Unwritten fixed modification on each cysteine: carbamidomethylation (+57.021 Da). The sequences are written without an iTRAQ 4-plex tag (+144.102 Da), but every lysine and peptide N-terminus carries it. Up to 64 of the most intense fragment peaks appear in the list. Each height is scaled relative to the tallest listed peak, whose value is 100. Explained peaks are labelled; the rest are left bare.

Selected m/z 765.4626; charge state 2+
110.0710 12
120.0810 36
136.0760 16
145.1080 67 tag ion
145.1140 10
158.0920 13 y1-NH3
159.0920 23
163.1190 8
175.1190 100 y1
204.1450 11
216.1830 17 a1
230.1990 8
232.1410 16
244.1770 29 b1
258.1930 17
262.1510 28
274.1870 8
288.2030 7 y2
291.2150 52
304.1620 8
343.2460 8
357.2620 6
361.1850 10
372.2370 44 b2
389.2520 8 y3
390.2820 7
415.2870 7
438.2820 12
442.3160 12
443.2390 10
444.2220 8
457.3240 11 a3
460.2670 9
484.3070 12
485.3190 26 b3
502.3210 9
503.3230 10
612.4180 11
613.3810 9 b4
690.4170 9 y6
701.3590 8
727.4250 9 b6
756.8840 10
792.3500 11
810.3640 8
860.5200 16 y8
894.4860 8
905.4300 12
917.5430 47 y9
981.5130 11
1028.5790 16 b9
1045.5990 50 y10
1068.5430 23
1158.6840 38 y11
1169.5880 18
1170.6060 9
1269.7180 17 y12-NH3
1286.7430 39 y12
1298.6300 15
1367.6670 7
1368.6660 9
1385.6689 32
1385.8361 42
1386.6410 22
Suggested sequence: VQLQGGITSITLR, 0.99
PTMs: only the fixed ones | Molecular formula: C64[13C]3H120N19[15N]O20 | Monoisotopic mass: 1528.9059 Da | Precursor error: +3.1 ppm | Share of listed intensity explained: 48%

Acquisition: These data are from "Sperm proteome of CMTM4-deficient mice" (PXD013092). The sample originates from Mus musculus. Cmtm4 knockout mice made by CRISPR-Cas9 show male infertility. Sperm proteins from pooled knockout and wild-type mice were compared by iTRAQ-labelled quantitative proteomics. Conditions of this sample: material: sperm; itraq mix: Cmtm4 knockout and wild type. Enzymatic digestion was performed using trypsin. Instrument = Q Exactive.